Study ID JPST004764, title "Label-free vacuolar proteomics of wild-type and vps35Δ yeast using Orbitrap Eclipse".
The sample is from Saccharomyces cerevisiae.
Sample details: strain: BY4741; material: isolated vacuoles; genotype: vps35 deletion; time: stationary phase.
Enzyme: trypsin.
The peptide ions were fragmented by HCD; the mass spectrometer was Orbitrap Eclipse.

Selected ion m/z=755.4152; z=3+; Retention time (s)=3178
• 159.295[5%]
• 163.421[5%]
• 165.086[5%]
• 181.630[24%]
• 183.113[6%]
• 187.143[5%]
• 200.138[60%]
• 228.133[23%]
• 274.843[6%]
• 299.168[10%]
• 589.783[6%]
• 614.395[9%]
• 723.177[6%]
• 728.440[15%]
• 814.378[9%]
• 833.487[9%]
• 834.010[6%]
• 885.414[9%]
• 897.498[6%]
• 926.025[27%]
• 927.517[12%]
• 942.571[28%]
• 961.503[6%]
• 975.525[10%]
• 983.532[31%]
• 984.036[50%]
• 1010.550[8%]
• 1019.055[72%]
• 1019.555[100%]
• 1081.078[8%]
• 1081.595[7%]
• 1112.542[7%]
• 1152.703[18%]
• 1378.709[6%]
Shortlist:
1) NLADGEIRNEPITINNVLLR - 0.90
Explained intensity: 76% | Organism: Saccharomyces cerevisiae | Precursor neutral mass: 2263.224 Da | Residues whose order the peaks leave open: N1-L2, E6-E10, P11-I12, T13-I14, N16-R20
Fragment ions:
a2	200.138
b2	228.133
b3	299.168
y5	614.395
y6	728.440
y15²⁺	897.498
y16²⁺	926.025
y8	942.571
y17²⁺	983.532
y17²⁺ iso1	984.036
y18-NH3²⁺	1010.550
y18²⁺	1019.055
y18²⁺ iso1	1019.555
b10	1112.542
y10	1152.703